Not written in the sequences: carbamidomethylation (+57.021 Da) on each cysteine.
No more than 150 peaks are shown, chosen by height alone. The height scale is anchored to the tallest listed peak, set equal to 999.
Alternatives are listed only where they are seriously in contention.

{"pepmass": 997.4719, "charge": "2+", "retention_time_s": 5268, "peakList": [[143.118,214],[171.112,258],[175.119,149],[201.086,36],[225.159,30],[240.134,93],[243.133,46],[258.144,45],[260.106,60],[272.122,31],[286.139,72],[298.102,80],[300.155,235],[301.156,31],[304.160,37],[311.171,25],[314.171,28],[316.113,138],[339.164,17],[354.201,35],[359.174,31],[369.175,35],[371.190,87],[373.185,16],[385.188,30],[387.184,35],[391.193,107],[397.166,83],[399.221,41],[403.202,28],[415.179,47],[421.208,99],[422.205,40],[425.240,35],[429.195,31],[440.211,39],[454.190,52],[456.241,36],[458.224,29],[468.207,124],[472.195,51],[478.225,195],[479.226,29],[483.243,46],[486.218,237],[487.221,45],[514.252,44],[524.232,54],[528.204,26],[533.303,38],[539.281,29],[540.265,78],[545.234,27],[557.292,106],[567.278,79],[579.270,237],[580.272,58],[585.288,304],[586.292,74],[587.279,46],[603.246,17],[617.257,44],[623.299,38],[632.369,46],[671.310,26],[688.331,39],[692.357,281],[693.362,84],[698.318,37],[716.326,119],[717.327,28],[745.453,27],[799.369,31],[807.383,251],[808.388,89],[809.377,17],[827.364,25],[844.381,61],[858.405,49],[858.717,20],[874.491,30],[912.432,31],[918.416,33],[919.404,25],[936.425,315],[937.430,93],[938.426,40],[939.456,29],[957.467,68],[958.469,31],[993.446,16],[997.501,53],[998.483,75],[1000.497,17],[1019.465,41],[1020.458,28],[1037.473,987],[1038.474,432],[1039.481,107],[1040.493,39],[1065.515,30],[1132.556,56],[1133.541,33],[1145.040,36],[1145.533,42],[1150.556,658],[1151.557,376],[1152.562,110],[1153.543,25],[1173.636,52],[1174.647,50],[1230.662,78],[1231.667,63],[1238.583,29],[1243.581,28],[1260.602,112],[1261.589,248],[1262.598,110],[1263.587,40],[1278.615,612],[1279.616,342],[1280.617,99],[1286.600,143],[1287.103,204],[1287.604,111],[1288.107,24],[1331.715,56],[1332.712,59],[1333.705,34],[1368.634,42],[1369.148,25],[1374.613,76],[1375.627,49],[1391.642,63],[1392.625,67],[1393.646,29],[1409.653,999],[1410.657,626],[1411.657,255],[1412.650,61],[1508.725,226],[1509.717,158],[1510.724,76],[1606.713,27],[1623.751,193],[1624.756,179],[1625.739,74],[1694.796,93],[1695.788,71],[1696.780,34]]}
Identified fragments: 175.119 is y1, 304.160 is y2, 391.193 is y3, 478.225 is y4, 579.270 is y5, 692.357 is y6, 807.383 is y7, 936.425 is y8, 1037.473 is y9, 1150.556 is y10, 1278.615 is y11, 1409.653 is y12, 1508.725 is y13, 1623.751 is y14, 1694.796 is y15, 171.112 is b2, 300.155 is b3, 371.190 is b4, 486.218 is b5, 585.288 is b6, 716.326 is b7, 844.381 is b8, 957.467 is b9, 373.185 is y3-H2O, 918.416 is y8-H2O, 919.404 is y8-NH3, 1019.465 is y9-H2O, 1260.602 is y11-H2O, 1261.589 is y11-NH3, 1391.642 is y12-H2O, 1392.625 is y12-NH3, 1606.713 is y14-NH3, 468.207 is b5-H2O, 567.278 is b6-H2O, 698.318 is b7-H2O, 827.364 is b8-NH3, 939.456 is b9-H2O, 143.118 is a2, 458.224 is a5, 557.292 is a6, 688.331 is a7, 201.086 is internal EA, 243.133 is internal LE, 260.106 is internal MQ, 286.139 is internal ADV, 298.102 is internal EAD-H2O, 314.171 is internal LEA, 316.113 is internal EAD, 359.174 is internal VMQ, 415.179 is internal EADV, 429.195 is internal LEAD, 301.156 is b3 isotope, 479.226 is y4 isotope, 487.221 is b5 isotope, 580.272 is y5 isotope, 586.292 is b6 isotope, 693.362 is y6 isotope, 717.327 is b7 isotope, 808.388 is y7 isotope, 937.430 is y8 isotope, 938.426 is y8 2nd isotope, 958.469 is b9 isotope, 1038.474 is y9 isotope, 1039.481 is y9 2nd isotope, 1040.493 is y9 3rd isotope, 1151.557 is y10 isotope, 1152.562 is y10 2nd isotope, 1262.598 is y11-NH3 isotope, 1279.616 is y11 isotope, 1280.617 is y11 2nd isotope, 1410.657 is y12 isotope, 1411.657 is y12 2nd isotope, 1412.650 is y12 3rd isotope, 1509.717 is y13 isotope, 1510.724 is y13 2nd isotope, 1624.756 is y14 isotope, 1695.788 is y15 isotope, 1696.780 is y15 2nd isotope
Candidate sequences:
* GLEADVMQLTEDLTSSER (prob. 0.99)
Modifications: none | Molecular formula: C81H136N22O34S | Cleavages seen: 16 of 17 | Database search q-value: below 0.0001 | Measured neutral mass: 1992.929 Da

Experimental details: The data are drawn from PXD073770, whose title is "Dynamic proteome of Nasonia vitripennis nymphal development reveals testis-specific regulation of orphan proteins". The specimen is from Nasonia vitripennis. Protein digestion was performed with trypsin. MS instrument: Q Exactive HF.